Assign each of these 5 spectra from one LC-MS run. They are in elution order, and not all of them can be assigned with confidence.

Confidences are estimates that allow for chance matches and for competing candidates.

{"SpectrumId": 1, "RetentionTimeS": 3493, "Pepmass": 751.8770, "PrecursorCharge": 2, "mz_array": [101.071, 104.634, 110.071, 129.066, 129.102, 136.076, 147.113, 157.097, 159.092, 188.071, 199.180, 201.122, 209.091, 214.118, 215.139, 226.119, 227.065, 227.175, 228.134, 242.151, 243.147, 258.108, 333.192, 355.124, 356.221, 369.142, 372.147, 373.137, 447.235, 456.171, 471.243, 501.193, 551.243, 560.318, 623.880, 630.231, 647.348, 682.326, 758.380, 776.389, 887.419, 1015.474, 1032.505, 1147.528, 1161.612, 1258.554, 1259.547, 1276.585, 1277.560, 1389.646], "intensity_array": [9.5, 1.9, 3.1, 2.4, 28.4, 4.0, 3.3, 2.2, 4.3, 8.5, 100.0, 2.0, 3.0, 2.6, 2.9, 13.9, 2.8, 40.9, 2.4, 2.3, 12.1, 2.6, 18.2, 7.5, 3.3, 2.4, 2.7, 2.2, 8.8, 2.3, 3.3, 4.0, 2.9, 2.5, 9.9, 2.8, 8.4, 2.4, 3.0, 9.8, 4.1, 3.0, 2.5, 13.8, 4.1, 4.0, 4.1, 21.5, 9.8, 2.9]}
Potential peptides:
1) IIEDQQESLNKW (0.99)
Calculated monoisotopic mass: 1501.7413 Da
Precursor mass error: -1.2 ppm
Observed mass: 1501.739 Da
What each peak is: Imm-Q at 101.071; Imm-W at 159.092; a2 at 199.180; int(SL) at 201.122; b2 at 227.175; int(LN) at 228.134; int(QE) at 258.108; y2 at 333.192; int(EDQ-H2O) at 355.124; b3 at 356.221; int(DQQ) at 372.147; int(EDQ) at 373.137; y3 at 447.235; b4 at 471.243; int(EDQQ) at 501.193; y4 at 560.318; y5 at 647.348; y6-H2O at 758.380; y6 at 776.389; y7-NH3 at 887.419; y8-NH3 at 1015.474; y8 at 1032.505; y9 at 1147.528; y10-H2O at 1258.554; y10-NH3 at 1259.547; y10 at 1276.585; y11 at 1389.646

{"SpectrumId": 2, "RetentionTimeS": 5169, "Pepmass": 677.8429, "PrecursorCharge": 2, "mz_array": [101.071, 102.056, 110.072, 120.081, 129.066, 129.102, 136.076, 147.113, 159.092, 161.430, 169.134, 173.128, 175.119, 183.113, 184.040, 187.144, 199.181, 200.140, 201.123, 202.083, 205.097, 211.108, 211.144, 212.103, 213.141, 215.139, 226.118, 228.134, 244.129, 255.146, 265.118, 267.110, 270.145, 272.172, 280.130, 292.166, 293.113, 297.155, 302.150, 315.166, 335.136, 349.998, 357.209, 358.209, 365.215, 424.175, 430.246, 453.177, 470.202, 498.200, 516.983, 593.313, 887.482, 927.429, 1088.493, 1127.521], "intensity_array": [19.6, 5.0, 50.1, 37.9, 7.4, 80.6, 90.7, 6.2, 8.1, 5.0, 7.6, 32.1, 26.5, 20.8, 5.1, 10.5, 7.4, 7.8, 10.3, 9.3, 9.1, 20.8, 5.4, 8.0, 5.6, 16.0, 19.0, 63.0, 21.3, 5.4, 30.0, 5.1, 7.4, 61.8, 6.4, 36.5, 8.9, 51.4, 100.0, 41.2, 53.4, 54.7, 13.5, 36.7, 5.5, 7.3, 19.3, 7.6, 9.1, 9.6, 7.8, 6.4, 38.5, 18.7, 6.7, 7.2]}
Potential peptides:
1) LNSIGNYYKPW (0.99)
Calculated monoisotopic mass: 1353.6717 Da
Precursor mass error: -0.4 ppm
Observed mass: 1353.671 Da
What each peak is: Imm-Y at 136.076; Imm-W at 159.092; a2 at 200.140; y1 at 205.097; b2-NH3 at 211.108; b2 at 228.134; b3-H2O at 297.155; y2 at 302.150; b3 at 315.166; int(GNY) at 335.136; y3 at 430.246; int(GNYY) at 498.200; y4 at 593.313; y7 at 927.429

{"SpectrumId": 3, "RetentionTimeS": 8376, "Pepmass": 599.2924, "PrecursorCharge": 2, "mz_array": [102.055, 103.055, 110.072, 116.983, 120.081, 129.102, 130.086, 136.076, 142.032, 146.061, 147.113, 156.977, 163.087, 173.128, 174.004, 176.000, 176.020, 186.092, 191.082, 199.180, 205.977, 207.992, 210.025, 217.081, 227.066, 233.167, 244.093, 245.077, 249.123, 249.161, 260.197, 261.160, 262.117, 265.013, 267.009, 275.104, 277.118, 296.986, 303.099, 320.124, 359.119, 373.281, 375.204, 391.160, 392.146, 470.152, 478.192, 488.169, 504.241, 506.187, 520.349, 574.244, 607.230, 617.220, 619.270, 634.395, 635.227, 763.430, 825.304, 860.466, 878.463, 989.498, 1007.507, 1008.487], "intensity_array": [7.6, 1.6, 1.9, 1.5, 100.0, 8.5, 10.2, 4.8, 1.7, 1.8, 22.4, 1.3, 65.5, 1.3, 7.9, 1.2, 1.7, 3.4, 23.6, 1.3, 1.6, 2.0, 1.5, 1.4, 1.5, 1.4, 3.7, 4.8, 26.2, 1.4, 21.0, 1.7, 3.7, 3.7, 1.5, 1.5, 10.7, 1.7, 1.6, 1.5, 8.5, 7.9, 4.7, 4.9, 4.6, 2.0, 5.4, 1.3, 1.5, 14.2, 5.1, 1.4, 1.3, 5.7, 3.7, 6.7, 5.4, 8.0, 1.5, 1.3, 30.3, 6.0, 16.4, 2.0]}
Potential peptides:
1) (carb)-FEDENFILK (0.80)
2) something unlisted (0.20)
Observed mass: 1196.570 Da
What each peak is: Imm-E at 102.055; Imm-F at 120.081; y1-H2O at 129.102; y1-NH3 at 130.086; y1 at 147.113; a1 at 163.087; b1 at 191.082; int(ED-CO) at 217.081; int(ED-H2O) at 227.066; int(FI-CO) at 233.167; int(EN) at 244.093; int(ED) at 245.077; y2 at 260.197; int(FI) at 261.160; int(NF) at 262.117; b2 at 320.124; int(DEN) at 359.119; y3 at 373.281; int(NFI) at 375.204; int(ENF) at 391.160; int(DENF) at 506.187; y4 at 520.349; y5 at 634.395; y6 at 763.430; b6 at 825.304; y7 at 878.463; y8-H2O at 989.498; y8 at 1007.507

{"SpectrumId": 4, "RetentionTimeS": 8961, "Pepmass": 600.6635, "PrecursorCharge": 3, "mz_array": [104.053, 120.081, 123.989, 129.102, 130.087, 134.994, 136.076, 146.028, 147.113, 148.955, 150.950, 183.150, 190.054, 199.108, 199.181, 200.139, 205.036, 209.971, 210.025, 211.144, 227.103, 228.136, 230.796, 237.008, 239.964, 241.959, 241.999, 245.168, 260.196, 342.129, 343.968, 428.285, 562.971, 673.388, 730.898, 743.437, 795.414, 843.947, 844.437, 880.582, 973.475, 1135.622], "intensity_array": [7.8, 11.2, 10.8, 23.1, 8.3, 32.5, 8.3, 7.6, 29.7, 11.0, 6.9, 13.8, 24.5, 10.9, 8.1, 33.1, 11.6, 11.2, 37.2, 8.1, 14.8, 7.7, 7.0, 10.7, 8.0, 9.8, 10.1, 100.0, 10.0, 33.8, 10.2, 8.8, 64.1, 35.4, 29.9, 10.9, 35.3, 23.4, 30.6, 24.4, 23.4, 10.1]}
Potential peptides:
1) LPEDPLLSGLLDSPALK, carrying a sodium ion in place of a proton (+21.982 Da) at an undetermined site (0.90)
Observed mass: 1798.969 Da
What each peak is: y1-H2O at 129.102; y1-NH3 at 130.087; y1 at 147.113; a2 at 183.150; b2 at 211.144; y2 at 260.196; int(PED) at 342.129; y4 at 428.285; y16+++ at 562.971; y13++ at 673.388; y14++ at 730.898; y15++ at 795.414; y16++ at 843.947; y11 at 1135.622

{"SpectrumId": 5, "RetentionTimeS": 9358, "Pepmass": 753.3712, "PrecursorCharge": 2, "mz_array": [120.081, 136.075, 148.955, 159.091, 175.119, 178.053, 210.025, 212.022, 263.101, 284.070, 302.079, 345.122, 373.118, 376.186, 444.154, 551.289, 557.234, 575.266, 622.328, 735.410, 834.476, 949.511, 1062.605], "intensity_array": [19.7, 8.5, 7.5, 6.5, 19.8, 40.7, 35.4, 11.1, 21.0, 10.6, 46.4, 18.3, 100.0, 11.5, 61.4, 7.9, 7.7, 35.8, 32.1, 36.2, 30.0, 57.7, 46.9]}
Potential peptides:
1) C(pyrocam)SAAALDVLANVYR (0.70)
2) something unlisted (0.30)
Observed mass: 1504.728 Da
What each peak is: Imm-Y at 136.075; y1 at 175.119; b3-H2O at 284.070; b3 at 302.079; a4 at 345.122; b4 at 373.118; b5 at 444.154; y4 at 551.289; b6 at 557.234; y5 at 622.328; y6 at 735.410; y7 at 834.476; y8 at 949.511; y9 at 1062.605

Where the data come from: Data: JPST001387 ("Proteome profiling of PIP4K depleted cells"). The sample under study is from Homo sapiens. The peptides come from proteins digested with trypsin. Tandem mass spectra were obtained on Q Exactive.